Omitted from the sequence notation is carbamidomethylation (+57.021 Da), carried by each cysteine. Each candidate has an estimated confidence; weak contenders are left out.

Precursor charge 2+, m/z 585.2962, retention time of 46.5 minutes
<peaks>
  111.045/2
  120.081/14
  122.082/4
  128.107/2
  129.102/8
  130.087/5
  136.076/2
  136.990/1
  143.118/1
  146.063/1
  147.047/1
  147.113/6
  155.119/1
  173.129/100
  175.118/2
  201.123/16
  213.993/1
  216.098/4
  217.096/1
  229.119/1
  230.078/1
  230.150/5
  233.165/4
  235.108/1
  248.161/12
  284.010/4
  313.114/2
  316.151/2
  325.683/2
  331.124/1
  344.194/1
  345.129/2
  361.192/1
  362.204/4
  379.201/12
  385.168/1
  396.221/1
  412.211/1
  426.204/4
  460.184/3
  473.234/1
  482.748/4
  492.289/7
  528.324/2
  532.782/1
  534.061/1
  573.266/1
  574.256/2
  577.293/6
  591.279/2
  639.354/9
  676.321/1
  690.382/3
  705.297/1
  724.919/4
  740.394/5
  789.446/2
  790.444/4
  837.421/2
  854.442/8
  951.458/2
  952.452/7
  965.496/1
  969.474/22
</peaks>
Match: SLDNTFLMTK
Confidence: confident
Molecular formula: C51H84N12O17S
Mass error: -1.7 ppm
Peaks accounted for:
- Imm-F, 120.081
- y1-H2O, 129.102
- y1-NH3, 130.087
- y1, 147.113
- a2, 173.129
- b2, 201.123
- NT internal, 216.098
- LD internal, 229.119
- DN internal, 230.078
- y2-H2O, 230.150
- y2, 248.161
- DNT-H2O internal, 313.114
- b3, 316.151
- DNT internal, 331.124
- y3-H2O, 361.192
- y3, 379.201
- y4, 492.289
- y9-H2O 2+, 532.782
- y5, 639.354
- y7-NH3, 837.421
- y7, 854.442
- y8-H2O, 951.458
- y8-NH3, 952.452
- y8, 969.474

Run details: The sample is from Homo sapiens. Ions fragmented via HCD.